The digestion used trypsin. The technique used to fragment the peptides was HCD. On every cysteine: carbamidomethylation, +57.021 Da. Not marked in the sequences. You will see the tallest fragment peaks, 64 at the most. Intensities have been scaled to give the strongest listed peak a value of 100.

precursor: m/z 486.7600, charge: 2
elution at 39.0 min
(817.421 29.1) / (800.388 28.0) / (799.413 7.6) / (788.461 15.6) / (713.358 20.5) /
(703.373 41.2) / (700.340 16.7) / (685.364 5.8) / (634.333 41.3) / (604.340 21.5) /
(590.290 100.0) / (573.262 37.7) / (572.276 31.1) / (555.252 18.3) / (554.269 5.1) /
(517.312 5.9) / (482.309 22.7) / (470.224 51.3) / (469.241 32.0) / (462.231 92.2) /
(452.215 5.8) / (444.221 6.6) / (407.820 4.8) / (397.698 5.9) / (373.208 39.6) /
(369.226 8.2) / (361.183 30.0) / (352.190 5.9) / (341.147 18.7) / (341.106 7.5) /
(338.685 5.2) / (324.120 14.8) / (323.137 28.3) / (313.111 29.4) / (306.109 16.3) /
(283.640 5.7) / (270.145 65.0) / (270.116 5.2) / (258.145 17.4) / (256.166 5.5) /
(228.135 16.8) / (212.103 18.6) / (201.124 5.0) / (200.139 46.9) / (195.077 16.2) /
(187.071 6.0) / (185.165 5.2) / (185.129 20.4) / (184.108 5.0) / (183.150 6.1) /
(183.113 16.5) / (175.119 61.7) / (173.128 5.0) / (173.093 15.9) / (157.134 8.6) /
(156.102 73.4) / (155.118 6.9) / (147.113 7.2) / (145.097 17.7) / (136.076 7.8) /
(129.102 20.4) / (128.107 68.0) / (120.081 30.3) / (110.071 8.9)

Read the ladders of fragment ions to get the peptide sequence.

For precursor m/z 486.7600 and charge 2+: neutral mass 971.505 Da.

y ladder (C-terminus first), start = water + proton (19.018):
y1 175.119: +156.101 = R
y ion 361.183: +186.064 = a gap consistent with W, or A + D, or E + G
y ion 462.231: +101.048 = T
y ion 590.290: +128.059 = Q
y ion 703.373: +113.083 = L/I
y ion 817.421: +114.048 = N
From the last y ion up to MH+: 155.09 = L/I with the terminal +42.01

The b ladder begins at 1.007 (a proton) and is read from the N-terminus:
b1 156.102: +155.095 = L/I with the terminal +42.01
b2 270.145: +114.043 = N

Result: (ac)-LNLQT<186.064>R, incomplete where a mass is shown. L stands for leucine or isoleucine, which have the same mass.

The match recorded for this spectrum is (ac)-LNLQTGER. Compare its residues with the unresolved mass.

186.064 = GE (calculated 186.064)
Total: 971.504 Da calculated, 971.505 Da from the precursor.

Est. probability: 0.99
Peaks accounted for:
* 128.107 = a1
* 156.102 = b1
* 175.119 = y1
* 187.071 = int GE
* 200.139 = int NL-CO
* 228.135 = int NL
* 270.145 = b2
* 352.190 = y6++
* 361.183 = y3
* 444.221 = y4-H2O
* 462.231 = y4
* 572.276 = y5-H2O
* 573.262 = y5-NH3
* 590.290 = y5
* 685.364 = y6-H2O
* 703.373 = y6
* 799.413 = y7-H2O
* 800.388 = y7-NH3
* 817.421 = y7